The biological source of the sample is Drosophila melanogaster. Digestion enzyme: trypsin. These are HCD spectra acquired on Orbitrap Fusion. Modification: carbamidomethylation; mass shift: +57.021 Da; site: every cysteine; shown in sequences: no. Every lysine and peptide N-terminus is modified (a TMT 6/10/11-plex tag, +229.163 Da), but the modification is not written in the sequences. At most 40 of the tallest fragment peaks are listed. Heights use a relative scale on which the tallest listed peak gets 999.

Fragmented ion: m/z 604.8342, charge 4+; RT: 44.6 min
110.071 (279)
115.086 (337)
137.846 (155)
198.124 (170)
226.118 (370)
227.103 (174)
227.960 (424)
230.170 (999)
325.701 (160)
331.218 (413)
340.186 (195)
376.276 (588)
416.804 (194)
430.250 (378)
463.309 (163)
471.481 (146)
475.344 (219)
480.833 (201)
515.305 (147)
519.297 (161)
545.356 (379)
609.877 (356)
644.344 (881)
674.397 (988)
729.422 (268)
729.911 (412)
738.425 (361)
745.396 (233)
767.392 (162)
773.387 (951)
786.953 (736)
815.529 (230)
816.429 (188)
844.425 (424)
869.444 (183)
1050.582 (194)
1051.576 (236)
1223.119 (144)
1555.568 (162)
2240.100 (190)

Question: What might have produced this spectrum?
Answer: TPSEEAPQEEEQVKK
Estimated confidence: 98%

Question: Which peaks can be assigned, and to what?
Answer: 230.170 = cleaved tag | 674.397 = y7(2+) | 773.387 = b5 | 644.344 = b4 | 786.953 = y9(2+) | 376.276 = y1 | 844.425 = b6 | 331.218 = b1 | 729.911 = y8-NH3(2+) | 545.356 = y5(2+) | 226.118 = int. PQ | 738.425 = y8(2+) | 609.877 = y6(2+) | 729.422 = y8-H2O(2+) | 745.396 = a5 | 480.833 = y4(2+) | 416.804 = y3(2+) | 816.429 = a6 | 198.124 = int. PQ-CO | 515.305 = b3